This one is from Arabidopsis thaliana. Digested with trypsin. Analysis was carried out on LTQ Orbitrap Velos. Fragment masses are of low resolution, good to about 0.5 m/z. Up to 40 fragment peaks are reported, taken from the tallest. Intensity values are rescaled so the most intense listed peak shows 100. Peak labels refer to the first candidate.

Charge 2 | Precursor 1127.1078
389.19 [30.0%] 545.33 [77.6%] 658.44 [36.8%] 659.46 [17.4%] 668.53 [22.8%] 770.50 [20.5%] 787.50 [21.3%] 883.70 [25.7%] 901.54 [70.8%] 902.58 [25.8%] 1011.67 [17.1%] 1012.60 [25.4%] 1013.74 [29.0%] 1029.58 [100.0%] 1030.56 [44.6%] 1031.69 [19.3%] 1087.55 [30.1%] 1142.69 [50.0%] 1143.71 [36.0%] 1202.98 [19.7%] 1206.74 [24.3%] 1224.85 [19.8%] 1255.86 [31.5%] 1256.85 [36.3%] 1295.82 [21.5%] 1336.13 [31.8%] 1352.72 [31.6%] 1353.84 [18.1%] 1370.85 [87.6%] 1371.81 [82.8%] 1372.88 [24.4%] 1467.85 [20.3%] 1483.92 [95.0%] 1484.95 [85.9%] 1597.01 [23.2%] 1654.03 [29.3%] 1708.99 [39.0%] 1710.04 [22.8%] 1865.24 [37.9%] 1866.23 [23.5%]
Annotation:
389.19: y3
545.33: y5
658.44: y6
787.50: y7
901.54: y8
1029.58: y9
1142.69: y10
1255.86: y11
1370.85: y12
1483.92: y13
1597.01: y14
1654.03: y15
770.50: b8
883.70: b9
1224.85: b12
1352.72: b13
1708.99: b16
1011.67: y9-H2O
1012.60: y9-NH3
1206.74: b12-H2O
659.46: y6+i
902.58: y8+i
1030.56: y9+i
1143.71: y10+i
1353.84: b13+i
1371.81: y12+i
1484.95: y13+i
1710.04: b16+i
First choice: VVGESQGIIDLLQNEIGVDVR - 99%
Mods: none | Intensity explained: 79% | Bond coverage: 12 of 20